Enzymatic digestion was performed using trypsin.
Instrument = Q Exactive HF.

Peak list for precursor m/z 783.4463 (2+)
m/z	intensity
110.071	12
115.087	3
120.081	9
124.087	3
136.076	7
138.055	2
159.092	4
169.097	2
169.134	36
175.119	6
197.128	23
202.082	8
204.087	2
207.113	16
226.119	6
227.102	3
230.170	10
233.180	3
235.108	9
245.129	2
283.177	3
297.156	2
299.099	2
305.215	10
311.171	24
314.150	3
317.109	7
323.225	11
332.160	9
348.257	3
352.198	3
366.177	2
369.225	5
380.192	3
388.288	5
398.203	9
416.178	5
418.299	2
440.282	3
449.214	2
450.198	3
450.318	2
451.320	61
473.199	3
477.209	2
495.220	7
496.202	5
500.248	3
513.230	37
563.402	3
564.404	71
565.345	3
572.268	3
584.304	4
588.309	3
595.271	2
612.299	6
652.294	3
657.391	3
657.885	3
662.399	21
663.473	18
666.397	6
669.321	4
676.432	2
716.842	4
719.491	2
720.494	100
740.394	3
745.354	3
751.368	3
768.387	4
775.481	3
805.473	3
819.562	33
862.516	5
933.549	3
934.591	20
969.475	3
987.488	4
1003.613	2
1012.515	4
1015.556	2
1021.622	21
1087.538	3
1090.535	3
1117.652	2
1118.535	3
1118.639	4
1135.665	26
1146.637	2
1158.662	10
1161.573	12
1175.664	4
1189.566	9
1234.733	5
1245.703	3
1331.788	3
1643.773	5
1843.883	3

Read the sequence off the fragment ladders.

Neutral mass 1564.878 Da (precursor m/z 783.4463, 2+).

Start at 19.018 (water plus a proton) and follow the y series from the C-terminus:
y1 451.320: +432.302 = K(+304.21)
y2 564.404: +113.084 = L/I
y3 663.473: +99.069 = V
y4 720.494: +57.021 = G
y5 819.562: +99.068 = V
y6 934.591: +115.029 = D
y7 1021.622: +87.031 = S
y8 1135.665: +114.043 = N
y9 1234.733: +99.068 = V
y10 1331.788: +97.055 = P
From the last y ion up to MH+: 234.10 = a gap that fits A + Y, or F + S, or H + P (order open)

With a proton (1.007) as the starting point, the b ladder from the N-terminus reads:
b2 235.108: +234.101 = a gap that fits A + Y, or F + S, or H + P (order open)
b3 332.160: +97.052 = P

Sequence with mass gaps: [234.101 Da]PVNSDVGVLK[TMTpro]. L stands for leucine or isoleucine, which have the same mass.

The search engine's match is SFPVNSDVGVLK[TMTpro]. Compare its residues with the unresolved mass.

SF weighs 234.100, for the gap of 234.101.
Peptide mass: 1564.879 Da (calculated).

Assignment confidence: 0.99
Assignments: y1 (451.320) | y2 (564.404) | y3 (663.473) | y4 (720.494) | y5 (819.562) | y6 (934.591) | y7 (1021.622) | y8 (1135.665) | y9 (1234.733) | y10 (1331.788) | y10++ (666.397) | b2 (235.108) | b3 (332.160) | y7-H2O (1003.613) | y8-H2O (1117.652) | y8-NH3 (1118.639) | y10-H2O++ (657.391) | y10-NH3++ (657.885) | b3-H2O (314.150) | a2 (207.113) | int. PV-CO (169.134) | int. PV (197.128) | int. NS (202.082) | int. FP (245.129) | int. NSD-H2O (299.099) | int. PVN (311.171) | int. NSD (317.109) | int. PVNS (398.203) | int. VNSD (416.178) | int. PVNSD (513.230) | int. PVNSDV (612.299) | Imm-F (120.081) | cleaved tag (305.215)